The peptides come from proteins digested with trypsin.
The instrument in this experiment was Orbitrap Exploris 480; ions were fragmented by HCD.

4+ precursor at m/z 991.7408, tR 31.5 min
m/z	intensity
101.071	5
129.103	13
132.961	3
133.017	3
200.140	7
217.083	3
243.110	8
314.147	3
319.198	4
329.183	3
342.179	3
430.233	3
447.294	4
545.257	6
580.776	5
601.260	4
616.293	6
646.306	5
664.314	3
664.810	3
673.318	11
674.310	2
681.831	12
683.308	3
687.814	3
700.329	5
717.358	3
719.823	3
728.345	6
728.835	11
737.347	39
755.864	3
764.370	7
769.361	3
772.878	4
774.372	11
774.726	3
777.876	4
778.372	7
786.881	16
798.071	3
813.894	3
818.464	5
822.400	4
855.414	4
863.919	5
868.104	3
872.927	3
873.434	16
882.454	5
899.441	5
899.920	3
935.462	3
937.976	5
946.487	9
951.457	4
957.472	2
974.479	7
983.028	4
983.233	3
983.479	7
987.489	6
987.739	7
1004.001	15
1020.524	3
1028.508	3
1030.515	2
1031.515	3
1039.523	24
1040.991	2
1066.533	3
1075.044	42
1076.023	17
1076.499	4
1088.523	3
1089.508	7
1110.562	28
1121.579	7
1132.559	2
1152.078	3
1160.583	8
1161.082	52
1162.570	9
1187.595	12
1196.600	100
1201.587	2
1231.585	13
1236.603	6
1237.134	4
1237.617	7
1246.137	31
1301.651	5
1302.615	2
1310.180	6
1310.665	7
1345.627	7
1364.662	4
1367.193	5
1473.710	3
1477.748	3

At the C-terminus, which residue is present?
K (lysine).

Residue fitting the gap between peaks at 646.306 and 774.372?
The residue matching the gap of 128.066 is glutamine (Q), residue mass 128.059.

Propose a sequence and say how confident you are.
{"AKETSEQVTDAANQVATAAADQSAKLQDTSDELEKTAK": "99%"}

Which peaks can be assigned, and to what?
1196.600 is y23^2, 1161.082 is y22^2, 1075.044 is y20^2, 737.347 is b14^2, 1246.137 is y24^2, 1110.562 is y21^2, 1039.523 is y19^2, 873.434 is b8, 786.881 is b15^2, 1004.001 is y18^2, 1231.585 is b12, 129.103 is y1-H2O, 1187.595 is y23-H2O^2, 728.835 is b14-NH3^2, 673.318 is b13^2, 774.372 is b7, 946.487 is y17^2, 243.110 is internal NQ, 200.140 is b2, 1237.617 is y24-NH3^2, 987.739 is p-NH3^4+i, 1121.579 is y10, 778.372 is b15-NH3^2, 1345.627 is b13, 1089.508 is b10, 974.479 is b9, 616.293 is b12^2, 987.489 is p-NH3^4, 728.345 is b14-H2O^2, 545.257 is b10^2, 1310.180 is y25^2, 1236.603 is y11, 646.306 is b6, 580.776 is b11^2, 101.071 is Imm-Q, 818.464 is y7, 882.454 is y16^2, 937.976 is y17-NH3^2, 899.441 is b18-H2O^2, 863.919 is b17-H2O^2, 1367.193 is y26^2, 1301.651 is y25-NH3^2, 777.876 is b15-H2O^2, 1237.134 is y24-H2O^2, 1364.662 is y12, 447.294 is y4, 319.198 is y3, 822.400 is b16^2, 855.414 is b8-H2O, 664.810 is b13-NH3^2, 1066.533 is y20-NH3^2, 798.071 is y23^3, 1477.748 is y13, 899.920 is b18-NH3^2, 1152.078 is y22-H2O^2, 314.147 is internal ANQ, 813.894 is b16-NH3^2, 430.233 is b4, 664.314 is b13-H2O^2, 342.179 is internal NQV, 1020.524 is y9, 872.927 is b17^2, 935.462 is y27^3, 217.083 is internal SE, 329.183 is b3, 674.310 is y12-NH3^2, 1030.515 is y19-H2O^2

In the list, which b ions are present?
b2, b3, b4, b6, b7, b8, b9, b10, b11, b12, b13, b14, b15, b16 and b17.

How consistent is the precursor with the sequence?
The theoretical value, m/z 991.7371, yields a relative error of +3.7 ppm.